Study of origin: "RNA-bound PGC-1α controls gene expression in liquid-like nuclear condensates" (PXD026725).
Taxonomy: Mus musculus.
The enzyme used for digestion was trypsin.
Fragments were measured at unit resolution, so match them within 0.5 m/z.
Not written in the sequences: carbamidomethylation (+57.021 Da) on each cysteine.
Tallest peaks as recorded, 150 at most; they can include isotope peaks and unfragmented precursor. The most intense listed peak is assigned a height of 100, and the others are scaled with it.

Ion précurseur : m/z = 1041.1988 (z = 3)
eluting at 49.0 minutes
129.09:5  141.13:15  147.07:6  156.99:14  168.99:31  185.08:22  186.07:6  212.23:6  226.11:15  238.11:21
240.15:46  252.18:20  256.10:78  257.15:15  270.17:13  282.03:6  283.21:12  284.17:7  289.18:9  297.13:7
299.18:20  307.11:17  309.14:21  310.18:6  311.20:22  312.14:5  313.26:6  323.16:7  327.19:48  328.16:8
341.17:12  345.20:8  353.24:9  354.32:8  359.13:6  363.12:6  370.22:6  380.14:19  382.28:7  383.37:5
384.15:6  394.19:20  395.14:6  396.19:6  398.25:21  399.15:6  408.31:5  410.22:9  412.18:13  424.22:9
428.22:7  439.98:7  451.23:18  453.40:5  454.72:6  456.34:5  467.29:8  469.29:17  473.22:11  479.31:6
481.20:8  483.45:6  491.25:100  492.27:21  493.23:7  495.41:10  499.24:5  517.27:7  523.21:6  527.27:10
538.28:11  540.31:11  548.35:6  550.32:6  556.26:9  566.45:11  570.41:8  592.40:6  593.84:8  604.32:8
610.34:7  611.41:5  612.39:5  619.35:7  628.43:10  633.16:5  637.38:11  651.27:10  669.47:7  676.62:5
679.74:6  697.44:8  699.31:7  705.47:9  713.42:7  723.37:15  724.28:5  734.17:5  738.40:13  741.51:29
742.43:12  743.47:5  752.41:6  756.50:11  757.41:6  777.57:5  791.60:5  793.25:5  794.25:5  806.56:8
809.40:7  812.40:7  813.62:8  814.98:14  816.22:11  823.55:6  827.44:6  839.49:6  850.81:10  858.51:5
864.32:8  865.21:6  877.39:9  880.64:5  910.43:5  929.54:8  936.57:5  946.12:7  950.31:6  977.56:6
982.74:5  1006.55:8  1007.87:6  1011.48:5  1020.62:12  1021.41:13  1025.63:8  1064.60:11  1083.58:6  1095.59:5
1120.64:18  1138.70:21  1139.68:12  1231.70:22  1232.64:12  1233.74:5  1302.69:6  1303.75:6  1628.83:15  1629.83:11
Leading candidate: SPAAPAAASASLSPATAAPQTAPKEATTIPSCK
Estimated confidence: 0.99
Competing matches: -
Modified residues: only the fixed ones
Chemical formula: C133H221N37O47S
Theoretical neutral mass: 3120.5761 Da
Mass error: -0.5 ppm
Intensity explained: 41%
Bonds covered: 22 of 32
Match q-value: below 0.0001
Protein match: Nascent polypeptide-associated complex subunit alpha, muscle-specific form (Naca, P70670)
Protein's organism: Mus musculus
Order taken from the database: S1-P2, S9-S11, L12-S13, P14-A15, T16-A18, P19-T21, P23-K24
Assigned peaks: y1 147.07 | b2 185.08 | b3-H2O 238.11 | b3 256.10 | y2-H2O 289.18 | a4 299.18 | y2 307.11 | b4-H2O 309.14 | b4 327.19 | y6^2+ 353.24 | y3 394.19 | y3 13C 395.14 | b5 424.22 | a6 467.29 | y4-H2O 473.22 | y4 491.25 | y4 13C 492.27 | b6 495.41 | a7 538.28 | b7-H2O 548.35 | b7 566.45 | y5 604.32 | b8-H2O 619.35 | b8 637.38 | y6 705.47 | b18-H2O^2+ 738.40 | y7 806.56 | y15^2+ 814.98 | y16^2+ or b20-H2O^2+ 850.81 | y8 877.39 | b21^2+ 910.43 | y18^2+ 936.57 | b22^2+ 946.12 | b12-H2O 977.56 | y9 1006.55 | y20^2+ 1020.62 | y22^2+ 1120.64 | y11 1231.70 | y12 1302.69 | y12 13C 1303.75 | y15 1628.83 | y15 13C 1629.83